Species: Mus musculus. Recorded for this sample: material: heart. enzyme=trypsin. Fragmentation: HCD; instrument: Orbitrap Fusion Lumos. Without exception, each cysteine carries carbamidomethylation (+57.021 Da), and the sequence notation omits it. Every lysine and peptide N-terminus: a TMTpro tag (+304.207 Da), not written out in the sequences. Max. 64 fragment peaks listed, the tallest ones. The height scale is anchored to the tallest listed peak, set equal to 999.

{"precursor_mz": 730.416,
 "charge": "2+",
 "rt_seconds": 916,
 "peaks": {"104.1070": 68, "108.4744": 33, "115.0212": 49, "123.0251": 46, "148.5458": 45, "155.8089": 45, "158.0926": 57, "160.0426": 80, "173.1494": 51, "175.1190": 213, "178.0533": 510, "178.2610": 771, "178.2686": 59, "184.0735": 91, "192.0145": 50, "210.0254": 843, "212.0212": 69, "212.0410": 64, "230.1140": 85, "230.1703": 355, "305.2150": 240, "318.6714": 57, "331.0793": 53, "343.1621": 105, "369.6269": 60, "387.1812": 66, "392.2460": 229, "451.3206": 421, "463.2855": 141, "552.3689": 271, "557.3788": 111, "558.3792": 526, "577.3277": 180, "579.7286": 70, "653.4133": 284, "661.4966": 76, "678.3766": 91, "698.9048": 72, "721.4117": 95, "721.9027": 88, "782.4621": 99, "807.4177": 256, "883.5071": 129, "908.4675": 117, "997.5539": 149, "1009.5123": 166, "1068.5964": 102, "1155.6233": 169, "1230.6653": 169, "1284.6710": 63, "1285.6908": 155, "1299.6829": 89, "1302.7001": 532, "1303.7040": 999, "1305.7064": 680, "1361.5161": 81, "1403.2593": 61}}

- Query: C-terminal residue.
  Lysine (K)

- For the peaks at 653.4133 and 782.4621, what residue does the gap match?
  Delta = 129.0488; match: glutamate (E) (residue mass 129.0426).

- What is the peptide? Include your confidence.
  SANTETTK
Assignment confidence: near certain

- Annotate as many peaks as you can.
  305.22 (tag ion) | 392.25 (b(1)) | 451.32 (y(1)) | 463.29 (b(2)) | 552.37 (y(2)) | 577.33 (b(3)) | 653.41 (y(3)) | 678.38 (b(4)) | 721.41 (precursor-H2O 2+) | 721.90 (precursor-NH3 2+) | 782.46 (y(4)) | 807.42 (b(5)) | 883.51 (y(5)) | 908.47 (b(6)) | 997.55 (y(6)) | 1009.51 (b(7)) | 1068.60 (y(7))

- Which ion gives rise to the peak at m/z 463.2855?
  mz=463.2855; ion=b(2); description=the first 2 residues (SA), charge 1+

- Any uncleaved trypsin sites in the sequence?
  Missed sites: 0.

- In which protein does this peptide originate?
  Non-selective voltage-gated ion channel VDAC1 (Vdac1, Q60932), residues 59 to 66.